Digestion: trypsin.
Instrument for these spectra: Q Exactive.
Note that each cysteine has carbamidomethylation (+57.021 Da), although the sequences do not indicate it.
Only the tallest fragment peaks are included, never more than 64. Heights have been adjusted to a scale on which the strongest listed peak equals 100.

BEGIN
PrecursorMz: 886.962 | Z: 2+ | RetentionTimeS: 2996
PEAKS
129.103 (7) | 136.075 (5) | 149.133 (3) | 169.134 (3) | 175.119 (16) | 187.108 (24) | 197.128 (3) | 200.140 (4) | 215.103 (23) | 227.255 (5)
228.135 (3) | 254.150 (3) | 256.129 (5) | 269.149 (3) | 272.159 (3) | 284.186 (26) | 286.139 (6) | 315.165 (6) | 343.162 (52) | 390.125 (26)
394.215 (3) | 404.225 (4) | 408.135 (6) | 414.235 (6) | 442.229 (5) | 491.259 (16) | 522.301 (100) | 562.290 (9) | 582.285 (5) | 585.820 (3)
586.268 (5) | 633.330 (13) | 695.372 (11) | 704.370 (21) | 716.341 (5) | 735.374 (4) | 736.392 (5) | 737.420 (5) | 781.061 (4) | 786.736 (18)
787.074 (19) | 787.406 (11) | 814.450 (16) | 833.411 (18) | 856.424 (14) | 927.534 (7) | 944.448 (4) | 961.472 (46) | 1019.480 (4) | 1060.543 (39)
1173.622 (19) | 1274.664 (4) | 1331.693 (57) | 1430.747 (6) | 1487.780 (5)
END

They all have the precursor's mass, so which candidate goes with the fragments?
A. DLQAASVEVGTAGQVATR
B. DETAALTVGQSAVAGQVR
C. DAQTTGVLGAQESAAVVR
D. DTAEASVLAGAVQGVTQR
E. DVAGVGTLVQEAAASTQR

E
Matched b and y fragment ions: 2 for A, 1 for B, 1 for C, 2 for D and 18 for E.

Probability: 0.99
Identified fragments:
* 1331.693 = y13
* 343.162 = b4
* 961.472 = y9
* 1060.543 = y10
* 187.108 = a2
* 215.103 = b2
* 704.370 = y7
* 1173.622 = y11
* 833.411 = y8
* 491.259 = y4
* 175.119 = y1
* 633.330 = y6
* 695.372 = b8-H2O
* 562.290 = y5
* 315.165 = a4
* 414.235 = a5
* 1430.747 = y14
* 286.139 = b3
* 1487.780 = y15
* 442.229 = b5
* 582.285 = b7-H2O
* 1274.664 = y12
* 404.225 = y3
* 200.140 = internal VQ-CO
* 944.448 = y9-NH3
* 254.150 = internal GTL-H2O
* 272.159 = internal GTL
* 228.135 = internal VQ